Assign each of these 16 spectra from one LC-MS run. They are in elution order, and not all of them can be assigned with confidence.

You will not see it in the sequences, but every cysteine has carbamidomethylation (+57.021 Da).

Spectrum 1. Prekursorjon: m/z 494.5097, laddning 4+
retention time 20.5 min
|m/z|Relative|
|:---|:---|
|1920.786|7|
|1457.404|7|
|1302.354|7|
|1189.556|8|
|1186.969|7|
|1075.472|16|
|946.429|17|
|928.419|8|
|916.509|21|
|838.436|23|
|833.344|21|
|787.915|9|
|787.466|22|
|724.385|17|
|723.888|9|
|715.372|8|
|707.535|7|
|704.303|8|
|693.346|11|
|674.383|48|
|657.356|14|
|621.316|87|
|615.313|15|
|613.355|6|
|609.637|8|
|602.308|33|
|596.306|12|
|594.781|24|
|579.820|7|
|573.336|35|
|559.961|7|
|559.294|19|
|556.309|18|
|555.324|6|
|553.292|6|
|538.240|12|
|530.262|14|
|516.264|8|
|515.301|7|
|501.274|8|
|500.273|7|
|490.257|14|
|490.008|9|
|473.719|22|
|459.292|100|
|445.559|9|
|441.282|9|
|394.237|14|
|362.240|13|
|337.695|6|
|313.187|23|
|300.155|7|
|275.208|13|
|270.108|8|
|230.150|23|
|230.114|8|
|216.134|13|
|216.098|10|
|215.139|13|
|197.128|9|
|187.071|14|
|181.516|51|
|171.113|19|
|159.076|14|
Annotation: y2+ +KK at 275.208; y3+ +S at 362.240; y4+ +P at 459.292; y4++ at 230.150; y5+ +N at 573.336; y6+ +T at 674.383; y6++ at 337.695; y7+ +L at 787.466; y7++ at 394.237; y8+ +E at 916.509; y9++ +L at 515.301; y10++ +E at 579.820; y12++ +CK at 723.888; y13++ +Q at 787.915; y14++ +T at 838.436; y14+++ at 559.294; y15+++ +E at 602.308; y16+++ +G at 621.316; b2+ +LG at 171.113; b3+ +E at 300.155; b8+ at 946.429; b8++ at 473.719; b9++ +L at 530.262; b10++ +E at 594.781; y4-H2O+ at 441.282; y5-H2O+ at 555.324; y5-NH3+ at 556.309; y6-NH3+ at 657.356; y12-NH3++ at 715.372; b8-H2O+ at 928.419; parent-H2O++++ at 490.008; parent-NH3++++ at 490.257; internal-GE-CO at 159.076; internal-GE at 187.071; internal-LT-H2O at 197.128; internal-LT at 215.139; internal-TN at 216.098; internal-SK at 216.134; internal-TQ at 230.114; internal-PSK at 313.187; internal-KELE at 500.273
Suggested sequence: LGETQCKELELTNPSKK (confidence 0.99)
Modifications: only the fixed ones
Elemental formula: C83H143N23O30S
Mass error: +0.3 ppm

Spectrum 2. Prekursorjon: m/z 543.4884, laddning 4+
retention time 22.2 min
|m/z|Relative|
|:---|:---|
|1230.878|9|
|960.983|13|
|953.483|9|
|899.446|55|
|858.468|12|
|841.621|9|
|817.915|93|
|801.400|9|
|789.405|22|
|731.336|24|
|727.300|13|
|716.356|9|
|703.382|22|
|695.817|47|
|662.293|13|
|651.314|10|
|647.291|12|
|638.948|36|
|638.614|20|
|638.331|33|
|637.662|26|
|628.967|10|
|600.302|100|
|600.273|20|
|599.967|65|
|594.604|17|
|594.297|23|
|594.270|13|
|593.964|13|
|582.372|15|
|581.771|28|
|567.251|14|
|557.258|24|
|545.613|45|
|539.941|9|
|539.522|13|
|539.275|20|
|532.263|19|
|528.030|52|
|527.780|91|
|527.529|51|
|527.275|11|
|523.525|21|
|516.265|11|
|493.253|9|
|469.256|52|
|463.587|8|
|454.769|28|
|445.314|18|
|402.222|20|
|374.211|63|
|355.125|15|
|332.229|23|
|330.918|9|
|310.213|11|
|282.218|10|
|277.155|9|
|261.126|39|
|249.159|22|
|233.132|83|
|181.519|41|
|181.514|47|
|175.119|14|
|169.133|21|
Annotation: y1+ +R at 175.119; y6++ at 402.222; y9++ +DED at 581.771; y10++ +M at 647.291; y11++ +P at 695.817; y12++ +A at 731.336; y14+++ +AH at 557.258; y15+++ +E at 600.273; y16+++ +D at 638.614; y17+++ +A at 662.293; b4-H2O+ at 355.125; y16+++ iso1 at 638.948
Suggested sequence: EGADEAHAPMDEDELRTER (confidence 0.90)
Modifications: none
Elemental formula: C86H135N27O37S
Mass error: +0.6 ppm
Probably co-isolated: M(+15.99)LIYGGDERPDTPQHIGKK, 4+, precursor 543.53. Ions: b2+ at 261.126; y3+ at 332.229; b3+ at 374.211; y4+ at 445.314; y5+ at 582.372; b5+ at 594.297; b6+ at 651.314

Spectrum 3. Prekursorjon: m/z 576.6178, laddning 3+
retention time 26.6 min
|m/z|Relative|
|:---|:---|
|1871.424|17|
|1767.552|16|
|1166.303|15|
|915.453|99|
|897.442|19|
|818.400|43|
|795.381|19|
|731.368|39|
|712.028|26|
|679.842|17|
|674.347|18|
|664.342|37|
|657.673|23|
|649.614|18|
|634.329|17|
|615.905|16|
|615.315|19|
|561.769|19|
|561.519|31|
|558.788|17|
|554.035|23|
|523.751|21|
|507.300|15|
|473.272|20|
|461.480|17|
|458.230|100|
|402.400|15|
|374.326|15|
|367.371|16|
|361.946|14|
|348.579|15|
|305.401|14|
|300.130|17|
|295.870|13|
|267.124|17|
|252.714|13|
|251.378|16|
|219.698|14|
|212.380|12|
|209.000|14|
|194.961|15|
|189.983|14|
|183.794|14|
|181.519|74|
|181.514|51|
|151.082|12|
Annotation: y4+ at 473.272; y7+ +GGS at 674.347; y8+ +G at 731.368; y9+ +S at 818.400; y10+ +P at 915.453; y10++ at 458.230; y11++ +M at 523.751; y10-H2O+ at 897.442; b9-H2O+ at 664.342; b10-H2O+ at 795.381
Suggested sequence: AAGGGGPITMPSGGGSPTQK (confidence 0.90)
Modifications: none
Elemental formula: C71H118N22O26S
Mass error: +0.4 ppm

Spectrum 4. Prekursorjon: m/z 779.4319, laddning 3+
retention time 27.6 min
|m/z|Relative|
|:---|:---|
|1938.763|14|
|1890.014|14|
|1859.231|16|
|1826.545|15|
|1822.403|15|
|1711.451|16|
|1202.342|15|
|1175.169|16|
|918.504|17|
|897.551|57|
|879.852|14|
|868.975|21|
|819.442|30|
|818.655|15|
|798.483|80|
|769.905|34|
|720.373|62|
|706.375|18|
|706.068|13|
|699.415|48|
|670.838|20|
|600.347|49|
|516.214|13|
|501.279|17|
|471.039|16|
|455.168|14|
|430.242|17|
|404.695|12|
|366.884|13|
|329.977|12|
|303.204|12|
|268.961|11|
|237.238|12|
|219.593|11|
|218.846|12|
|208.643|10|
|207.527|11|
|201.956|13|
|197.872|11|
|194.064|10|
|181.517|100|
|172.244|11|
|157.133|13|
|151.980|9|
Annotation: y4+ at 430.242; y5+ +A at 501.279; y6+ +V at 600.347; y7+ +V at 699.415; y8+ +V at 798.483; y9+ +V at 897.551; b12++ at 670.838; b13++ +V at 720.373; b14++ +V at 769.905; b15++ +V at 819.442; b16++ +V at 868.975; b17++ +V at 918.504; b18-NH3+ at 1890.014
Suggested sequence: KVVEKEAPEESNVVVVVAPASR (confidence 0.90)
Modifications: none
Elemental formula: C102H174N28O34
Mass error: -0.4 ppm

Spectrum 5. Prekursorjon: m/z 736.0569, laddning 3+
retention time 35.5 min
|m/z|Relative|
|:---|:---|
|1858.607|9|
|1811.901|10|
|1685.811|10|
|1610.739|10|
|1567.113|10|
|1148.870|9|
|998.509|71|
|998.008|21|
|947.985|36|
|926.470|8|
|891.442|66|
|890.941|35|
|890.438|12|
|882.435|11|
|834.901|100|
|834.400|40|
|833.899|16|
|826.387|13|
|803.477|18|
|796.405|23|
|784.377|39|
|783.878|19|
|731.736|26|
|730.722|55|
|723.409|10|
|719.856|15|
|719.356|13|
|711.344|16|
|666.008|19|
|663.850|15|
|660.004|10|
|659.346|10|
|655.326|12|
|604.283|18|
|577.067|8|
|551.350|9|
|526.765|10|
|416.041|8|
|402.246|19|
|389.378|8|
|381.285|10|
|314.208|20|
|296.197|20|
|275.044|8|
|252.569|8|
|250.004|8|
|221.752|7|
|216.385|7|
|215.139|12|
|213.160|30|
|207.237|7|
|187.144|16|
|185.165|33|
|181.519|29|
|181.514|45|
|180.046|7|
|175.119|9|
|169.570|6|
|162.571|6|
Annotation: y1+ +R at 175.119; y4+ +VAG at 402.246; y7+ +AAD at 659.346; y8+ +H at 796.405; y10++ +QQ at 526.765; y15++ at 833.899; y16++ +L at 890.438; b2+ +VL at 213.160; b3+ +T at 314.208; b3-H2O+ at 296.197; a2+ at 185.165
Suggested sequence: VLTLLTEQQQQQHAADVAGR (confidence 0.90)
Modifications: none
Elemental formula: C93H156N30O32
Mass error: -0.6 ppm

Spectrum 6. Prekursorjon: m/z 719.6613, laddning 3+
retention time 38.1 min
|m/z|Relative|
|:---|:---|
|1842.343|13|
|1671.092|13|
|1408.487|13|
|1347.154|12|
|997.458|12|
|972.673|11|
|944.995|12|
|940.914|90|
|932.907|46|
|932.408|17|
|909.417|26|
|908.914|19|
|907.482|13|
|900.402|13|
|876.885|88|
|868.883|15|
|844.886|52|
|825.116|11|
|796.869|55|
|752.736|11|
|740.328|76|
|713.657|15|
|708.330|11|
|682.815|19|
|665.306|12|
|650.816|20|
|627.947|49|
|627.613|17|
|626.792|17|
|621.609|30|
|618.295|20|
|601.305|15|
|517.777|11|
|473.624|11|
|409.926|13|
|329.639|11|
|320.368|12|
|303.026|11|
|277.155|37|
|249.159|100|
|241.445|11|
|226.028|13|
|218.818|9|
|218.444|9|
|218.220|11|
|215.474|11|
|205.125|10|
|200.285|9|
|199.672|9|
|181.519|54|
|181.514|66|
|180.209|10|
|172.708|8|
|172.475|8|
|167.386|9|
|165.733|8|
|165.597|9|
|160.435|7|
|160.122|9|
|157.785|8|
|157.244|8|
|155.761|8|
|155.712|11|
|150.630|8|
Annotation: y6+ at 665.306; y11++ at 618.295; y12++ +E at 682.815; y13++ +D at 740.328; y14++ +I at 796.869; y15++ +C at 876.885; y16++ +Q at 940.914; y16+++ at 627.613; y17++ +L at 997.458; b2+ +YL at 277.155; y6-CH4SO+ at 601.305; y12-CH4SO++ at 650.816; y13-CH4SO++ at 708.330; y15-CH4SO++ at 844.886; y16-CH4SO++ at 908.914; y16-NH3++ at 932.408; b16-H2O++ at 909.417; a2+ at 249.159; parent-H2O+++ at 713.657
Suggested sequence: YLQCIDEIRGEDGATNM(+15.99)R (confidence 0.90)
Modifications: oxidation on M17
Elemental formula: C87H141N27O33S2
Mass error: -0.3 ppm

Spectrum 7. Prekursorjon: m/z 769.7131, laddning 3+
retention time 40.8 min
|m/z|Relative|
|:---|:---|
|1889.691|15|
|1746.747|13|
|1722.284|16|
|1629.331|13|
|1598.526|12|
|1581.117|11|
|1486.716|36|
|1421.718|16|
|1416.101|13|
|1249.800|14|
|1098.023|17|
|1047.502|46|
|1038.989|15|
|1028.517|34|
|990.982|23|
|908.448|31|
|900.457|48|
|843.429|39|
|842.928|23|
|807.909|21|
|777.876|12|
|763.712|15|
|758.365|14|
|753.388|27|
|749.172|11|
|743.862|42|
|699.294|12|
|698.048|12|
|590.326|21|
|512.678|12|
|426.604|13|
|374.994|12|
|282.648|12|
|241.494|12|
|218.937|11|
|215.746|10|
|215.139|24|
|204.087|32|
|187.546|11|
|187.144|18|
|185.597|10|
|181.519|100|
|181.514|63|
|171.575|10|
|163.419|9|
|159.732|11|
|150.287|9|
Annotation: y5+ at 590.326; y6+ +Y at 753.388; y7+ +F at 900.457; y8+ +Q at 1028.517; y14++ at 842.928; y15++ +M at 908.448; b2+ +IT at 215.139; b13++ at 777.876; y12-CH4SO+ at 1421.718; a2+ at 187.144; parent-H2O+++ at 763.712; y14++ iso1 at 843.429
Suggested sequence: ITNYMAKPM(+15.99)NVQFYTSQVR (confidence 0.85)
Modifications: oxidation on M9
Elemental formula: C102H159N27O30S2
Mass error: -0.6 ppm

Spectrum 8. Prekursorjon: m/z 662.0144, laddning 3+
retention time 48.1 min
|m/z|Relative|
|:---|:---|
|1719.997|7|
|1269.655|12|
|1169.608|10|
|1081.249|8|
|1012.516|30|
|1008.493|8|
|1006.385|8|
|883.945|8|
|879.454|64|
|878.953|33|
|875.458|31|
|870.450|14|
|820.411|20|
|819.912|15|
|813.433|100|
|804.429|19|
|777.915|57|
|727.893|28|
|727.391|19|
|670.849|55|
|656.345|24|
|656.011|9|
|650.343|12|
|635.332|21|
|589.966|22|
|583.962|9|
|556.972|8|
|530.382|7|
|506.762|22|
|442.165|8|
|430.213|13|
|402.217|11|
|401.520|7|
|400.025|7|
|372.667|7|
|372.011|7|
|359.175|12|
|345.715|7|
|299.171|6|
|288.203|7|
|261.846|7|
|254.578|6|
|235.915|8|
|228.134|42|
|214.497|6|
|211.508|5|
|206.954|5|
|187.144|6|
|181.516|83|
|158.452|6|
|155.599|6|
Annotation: y8+ at 875.458; y9+ +H at 1012.516; y9++ at 506.762; y12+ +TGV at 1269.655; y12++ at 635.332; y13++ +A at 670.849; y14++ +L at 727.391; y15++ +T at 777.915; y16++ +A at 813.433; y17++ +M at 878.953; b3+ +GGI at 228.134; b4+ +M at 359.175; b5+ +A at 430.213; y16-H2O++ at 804.429; a5+ at 402.217; parent-H2O+++ at 656.011; parent-NH3+++ at 656.345; y14++ iso1 at 727.893; y17++ iso1 at 879.454
Suggested sequence: GGIMATLATGVHGSTQDIVR (confidence 0.90)
Modifications: none
Elemental formula: C83H142N26O28S
Mass error: +0.3 ppm

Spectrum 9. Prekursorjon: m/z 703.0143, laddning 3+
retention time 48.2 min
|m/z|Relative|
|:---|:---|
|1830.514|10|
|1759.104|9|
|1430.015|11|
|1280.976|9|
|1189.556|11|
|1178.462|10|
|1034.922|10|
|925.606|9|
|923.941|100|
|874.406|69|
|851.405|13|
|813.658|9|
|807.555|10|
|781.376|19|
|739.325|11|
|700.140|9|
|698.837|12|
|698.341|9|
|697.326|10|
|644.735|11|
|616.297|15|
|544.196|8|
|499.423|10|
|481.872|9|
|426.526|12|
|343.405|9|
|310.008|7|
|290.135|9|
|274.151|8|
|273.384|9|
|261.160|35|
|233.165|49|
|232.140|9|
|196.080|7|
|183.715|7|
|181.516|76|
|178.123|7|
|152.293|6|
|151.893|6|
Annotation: y2+ +GR at 232.140; y10+ at 1189.556; y13++ +CLV at 781.376; y15++ +GE at 874.406; y16++ +V at 923.941; y16+++ at 616.297; b2+ +FL at 261.160; a2+ at 233.165
Suggested sequence: FLVGECLVHFEKDTAEGR (confidence 0.90)
Modifications: only the fixed ones
Elemental formula: C93H143N25O29S
Mass error: +0.3 ppm

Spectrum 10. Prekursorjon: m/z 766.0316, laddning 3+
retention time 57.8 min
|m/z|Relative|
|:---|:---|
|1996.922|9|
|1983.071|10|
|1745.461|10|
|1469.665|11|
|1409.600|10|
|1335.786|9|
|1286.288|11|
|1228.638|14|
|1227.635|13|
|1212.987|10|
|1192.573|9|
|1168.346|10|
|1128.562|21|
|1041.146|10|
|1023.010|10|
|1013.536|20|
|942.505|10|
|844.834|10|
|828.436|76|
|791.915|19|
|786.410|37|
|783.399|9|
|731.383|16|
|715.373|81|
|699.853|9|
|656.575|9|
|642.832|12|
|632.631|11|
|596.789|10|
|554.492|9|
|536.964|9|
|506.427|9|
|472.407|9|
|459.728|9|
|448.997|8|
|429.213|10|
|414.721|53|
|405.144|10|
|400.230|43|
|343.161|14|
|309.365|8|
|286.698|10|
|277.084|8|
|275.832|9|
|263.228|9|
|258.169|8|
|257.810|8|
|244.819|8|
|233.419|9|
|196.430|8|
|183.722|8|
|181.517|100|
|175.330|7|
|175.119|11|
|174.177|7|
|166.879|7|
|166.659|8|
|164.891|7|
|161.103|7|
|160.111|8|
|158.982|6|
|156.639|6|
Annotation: y1+ +R at 175.119; y3+ +PQ at 400.230; y6+ +PAY at 731.383; y7+ +P at 828.436; y7++ at 414.721; b14+ at 1192.573; internal-AGM(+15.99)E at 405.144; internal-PPAY at 429.213
Suggested sequence: AYGGGGGGLNLFAGM(+15.99)EPPAYPQR (confidence 0.60)
Probably co-isolated: NKFPDLNIQVDGGLAPNTIDR, 3+, precursor 766.40. Ions: b6+ at 715.373; y7+ at 786.410; b8+ at 942.505; y10+ at 1013.536; y11+ at 1128.562; y12+ at 1227.635

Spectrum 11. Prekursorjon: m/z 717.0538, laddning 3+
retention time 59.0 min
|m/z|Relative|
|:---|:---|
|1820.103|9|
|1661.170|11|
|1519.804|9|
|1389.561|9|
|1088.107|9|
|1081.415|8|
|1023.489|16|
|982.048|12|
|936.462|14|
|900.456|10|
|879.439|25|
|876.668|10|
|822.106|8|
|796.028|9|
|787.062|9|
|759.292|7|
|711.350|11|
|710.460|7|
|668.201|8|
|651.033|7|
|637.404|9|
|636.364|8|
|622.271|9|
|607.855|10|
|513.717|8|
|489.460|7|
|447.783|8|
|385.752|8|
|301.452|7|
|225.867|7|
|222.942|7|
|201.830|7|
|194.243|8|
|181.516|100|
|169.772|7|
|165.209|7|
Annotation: y6+ at 711.350; y8+ +PA at 879.439; y9+ +G at 936.462; y10+ +S at 1023.489; b7+ at 637.404
Suggested sequence: KLAPGGIFITQSGPAGFLSCK (confidence 0.90)
Modifications: only the fixed ones
Elemental formula: C98H157N25O27S
Mass error: -0.3 ppm

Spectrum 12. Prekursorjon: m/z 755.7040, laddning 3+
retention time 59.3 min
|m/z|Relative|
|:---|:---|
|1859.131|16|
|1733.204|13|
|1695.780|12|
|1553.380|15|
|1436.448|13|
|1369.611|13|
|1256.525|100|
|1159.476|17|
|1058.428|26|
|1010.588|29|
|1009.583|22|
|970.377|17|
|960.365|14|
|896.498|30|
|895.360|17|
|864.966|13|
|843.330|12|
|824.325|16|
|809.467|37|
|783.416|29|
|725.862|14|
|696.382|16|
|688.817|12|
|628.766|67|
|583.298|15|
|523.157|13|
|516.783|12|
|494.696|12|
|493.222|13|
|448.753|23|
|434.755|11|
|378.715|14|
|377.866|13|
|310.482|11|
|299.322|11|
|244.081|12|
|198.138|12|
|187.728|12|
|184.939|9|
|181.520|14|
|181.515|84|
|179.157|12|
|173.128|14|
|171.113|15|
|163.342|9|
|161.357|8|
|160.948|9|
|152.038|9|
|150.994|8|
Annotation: y3+ +CWK at 493.222; y6+ +DTD at 824.325; y7+ +A at 895.360; y8+ +Y at 1058.428; y9+ +T at 1159.476; y10+ +P at 1256.525; y10++ at 628.766; y11+ +L at 1369.611; b7+ at 783.416; b8+ +I at 896.498; b8++ at 448.753; b9+ +L at 1009.583; a2+ at 173.128
Suggested sequence: TVKPGNWILPTYADTDCWK (confidence 0.90)
Modifications: only the fixed ones
Elemental formula: C104H153N25O30S
Mass error: -1.5 ppm

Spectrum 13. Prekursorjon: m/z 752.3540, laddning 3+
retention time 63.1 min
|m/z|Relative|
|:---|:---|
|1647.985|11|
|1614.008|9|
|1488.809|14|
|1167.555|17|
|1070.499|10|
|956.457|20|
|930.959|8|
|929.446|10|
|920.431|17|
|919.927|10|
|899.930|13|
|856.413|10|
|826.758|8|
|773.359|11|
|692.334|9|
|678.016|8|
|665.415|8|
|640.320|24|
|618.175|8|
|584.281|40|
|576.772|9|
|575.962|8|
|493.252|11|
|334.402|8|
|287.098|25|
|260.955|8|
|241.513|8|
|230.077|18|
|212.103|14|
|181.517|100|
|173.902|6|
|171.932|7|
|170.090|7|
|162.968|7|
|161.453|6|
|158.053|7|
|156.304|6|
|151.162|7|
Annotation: y4+ at 493.252; y5+ +F at 640.320; y8+ +TNT at 956.457; y9+ +N at 1070.499; y10+ +P at 1167.555; y10++ at 584.281; y14++ at 773.359; y17++ +PGV at 899.930; b2+ +DN at 230.077; b3+ +G at 287.098; y18-NH3++ at 919.927; b8-H2O+ at 692.334; internal-GPG at 212.103; y18-NH3++ iso1 at 920.431
Suggested sequence: DNGLGPGVGAYSPNTNTFNFGR (confidence 0.90)
Modifications: none
Elemental formula: C98H143N29O33
Mass error: -0.1 ppm

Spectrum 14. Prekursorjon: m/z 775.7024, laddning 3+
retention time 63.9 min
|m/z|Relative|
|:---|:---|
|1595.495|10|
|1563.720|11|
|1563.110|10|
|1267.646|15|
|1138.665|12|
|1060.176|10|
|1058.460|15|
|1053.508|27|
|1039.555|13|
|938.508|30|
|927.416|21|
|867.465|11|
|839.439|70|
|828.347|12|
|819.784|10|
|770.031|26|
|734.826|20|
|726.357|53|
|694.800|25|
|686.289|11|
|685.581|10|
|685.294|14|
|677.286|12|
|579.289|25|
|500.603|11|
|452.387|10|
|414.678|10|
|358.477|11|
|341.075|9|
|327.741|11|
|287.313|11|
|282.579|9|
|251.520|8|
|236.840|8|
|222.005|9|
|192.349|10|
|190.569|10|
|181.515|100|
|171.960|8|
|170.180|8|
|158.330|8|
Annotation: y4+ at 579.289; y5+ +F at 726.357; y6+ +L at 839.439; y7+ +V at 938.508; y8+ +T at 1039.555; y10+ +NN at 1267.646; b7+ at 828.347; b7++ at 414.678; b8+ +V at 927.416; b9+ +M at 1058.460; b12-H2O++ at 685.294; b13-H2O++ at 734.826; parent-NH3+++ at 770.031
Suggested sequence: CGHVTLCVMNNTVLFFQER (confidence 0.90)
Modifications: only the fixed ones
Elemental formula: C100H157N29O29S3
Mass error: -0.4 ppm

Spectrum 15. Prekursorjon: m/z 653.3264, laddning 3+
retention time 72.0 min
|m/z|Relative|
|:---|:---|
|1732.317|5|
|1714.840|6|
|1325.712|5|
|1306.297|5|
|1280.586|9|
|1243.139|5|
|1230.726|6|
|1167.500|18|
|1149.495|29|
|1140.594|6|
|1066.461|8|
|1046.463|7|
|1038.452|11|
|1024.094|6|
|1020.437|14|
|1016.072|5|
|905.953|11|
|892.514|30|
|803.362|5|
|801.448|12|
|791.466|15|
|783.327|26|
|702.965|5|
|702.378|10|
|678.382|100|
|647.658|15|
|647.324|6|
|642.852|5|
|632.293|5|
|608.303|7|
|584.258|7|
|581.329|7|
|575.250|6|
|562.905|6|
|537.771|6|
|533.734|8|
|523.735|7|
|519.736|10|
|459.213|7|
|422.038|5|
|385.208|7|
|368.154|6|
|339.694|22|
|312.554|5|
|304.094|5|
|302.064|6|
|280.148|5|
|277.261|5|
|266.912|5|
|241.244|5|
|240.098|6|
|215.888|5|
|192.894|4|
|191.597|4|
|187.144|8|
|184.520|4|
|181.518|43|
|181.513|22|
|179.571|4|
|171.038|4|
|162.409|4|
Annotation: y5+ at 581.329; y6+ +P at 678.382; y6++ at 339.694; y7+ +L at 791.466; y8+ +T at 892.514; b2+ +(-17.03)-QQ at 240.098; b6+ at 783.327; b8+ +PW at 1066.461; b8++ at 533.734; b9+ +T at 1167.500; b9++ at 584.258; b10+ +L at 1280.586; b9-H2O+ at 1149.495; b9-H2O++ at 575.250; parent-H2O+++ at 647.324; parent-NH3+++ at 647.658; internal-LPSS at 385.208
Suggested sequence: (-17.03)-QQEEREPWTLPSSIFK (confidence 0.90)
Modifications: cyclisation to pyroglutamate on the N-terminus
Elemental formula: C89H132N22O28
Mass error: -0.4 ppm

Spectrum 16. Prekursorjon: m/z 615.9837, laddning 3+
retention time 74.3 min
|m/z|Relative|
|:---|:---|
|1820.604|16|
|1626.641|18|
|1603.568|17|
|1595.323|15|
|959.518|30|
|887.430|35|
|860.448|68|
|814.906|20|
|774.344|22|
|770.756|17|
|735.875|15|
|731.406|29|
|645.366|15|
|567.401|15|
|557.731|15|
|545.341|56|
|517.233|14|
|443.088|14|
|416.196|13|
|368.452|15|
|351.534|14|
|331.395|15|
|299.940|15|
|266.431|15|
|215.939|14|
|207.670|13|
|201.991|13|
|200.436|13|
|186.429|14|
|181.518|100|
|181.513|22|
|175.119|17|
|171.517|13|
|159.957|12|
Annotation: y1+ +R at 175.119; y5+ at 545.341; y7+ +DA at 731.406; y8+ +E at 860.448; y9+ +V at 959.518; b4+ at 416.196; b7+ +QTE at 774.344; b8+ +I at 887.430
Suggested sequence: AACLQTEIVEDAGSLLR (confidence 0.90)
Modifications: only the fixed ones
Elemental formula: C77H132N22O28S
Mass error: -0.5 ppm

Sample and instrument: The biological source of the sample is Chlamydomonas reinhardtii. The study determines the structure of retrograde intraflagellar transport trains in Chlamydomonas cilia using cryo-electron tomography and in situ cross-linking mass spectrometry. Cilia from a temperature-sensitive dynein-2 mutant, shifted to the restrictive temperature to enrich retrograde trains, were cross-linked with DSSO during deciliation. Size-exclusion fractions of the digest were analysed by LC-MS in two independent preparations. Recorded for this sample: strain: CC-4422 (dhc1b-3, mt+); genotype: dhc1b-3 temperature-sensitive dynein-2 heavy chain mutant; material: cilia; treatment: 34 °C for 10 hours, in situ DSSO cross-linking; medium: Tris-acetate-phosphate (TAP); extract: DSSO cross-linked peptides, size exclusion chromatography fraction; fraction: SEC C4. Proteins were proteolysed with trypsin. Acquisition was done on Orbitrap Eclipse.